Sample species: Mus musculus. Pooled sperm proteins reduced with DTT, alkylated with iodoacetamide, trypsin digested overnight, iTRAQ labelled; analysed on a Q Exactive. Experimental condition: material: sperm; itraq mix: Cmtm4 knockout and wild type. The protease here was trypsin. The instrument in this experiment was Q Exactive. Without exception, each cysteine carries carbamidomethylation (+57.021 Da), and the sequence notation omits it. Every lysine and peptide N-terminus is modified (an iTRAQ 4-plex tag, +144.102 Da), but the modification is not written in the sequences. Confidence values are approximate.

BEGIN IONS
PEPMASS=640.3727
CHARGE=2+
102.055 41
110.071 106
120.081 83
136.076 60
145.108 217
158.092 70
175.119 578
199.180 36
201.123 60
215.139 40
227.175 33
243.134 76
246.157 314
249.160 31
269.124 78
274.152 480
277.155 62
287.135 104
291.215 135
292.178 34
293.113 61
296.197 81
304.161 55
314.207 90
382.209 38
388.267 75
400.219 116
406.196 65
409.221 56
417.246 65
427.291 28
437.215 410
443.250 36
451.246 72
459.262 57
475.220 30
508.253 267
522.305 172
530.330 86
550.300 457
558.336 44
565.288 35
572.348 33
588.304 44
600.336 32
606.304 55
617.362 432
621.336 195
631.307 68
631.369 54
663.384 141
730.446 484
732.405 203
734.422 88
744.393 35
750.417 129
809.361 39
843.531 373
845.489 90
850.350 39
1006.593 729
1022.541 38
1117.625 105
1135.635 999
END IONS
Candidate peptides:
1. EYLISLLER (prob. 99%)
Molecular formula: C56[13C]3H98N13[15N]O17
Calculated monoisotopic mass: 1278.7305 Da
Matched intensity: 69%
From protein: EF-hand calcium-binding domain-containing protein 10 (Efcab10, Q9D581)
Location: 41-49
Precursor neutral mass: 1278.731 Da
Residues whose order the peaks leave open: none
Annotation:
175.119	y1
304.161	y2
417.246	y3
530.330	y4
617.362	y5
730.446	y6
843.531	y7
1006.593	y8
274.152	b1
437.215	b2
550.300	b3
663.384	b4
750.417	b5
158.092	y1-NH3
287.135	y2-NH3
400.219	y3-NH3
600.336	y5-NH3
732.405	b5-H2O
845.489	b6-H2O
246.157	a1
409.221	a2
522.305	a3
631.369	parent-H2O++
199.180	int. LI-CO
201.123	int. IS
215.139	int. LE-CO
227.175	int. LI
243.134	int. LE
249.160	int. YL-CO
277.155	int. YL
296.197	int. LIS-H2O
314.207	int. LIS
427.291	int. LISL
443.250	int. SLLE
102.055	immonium E
136.076	immonium Y
145.108	intact tag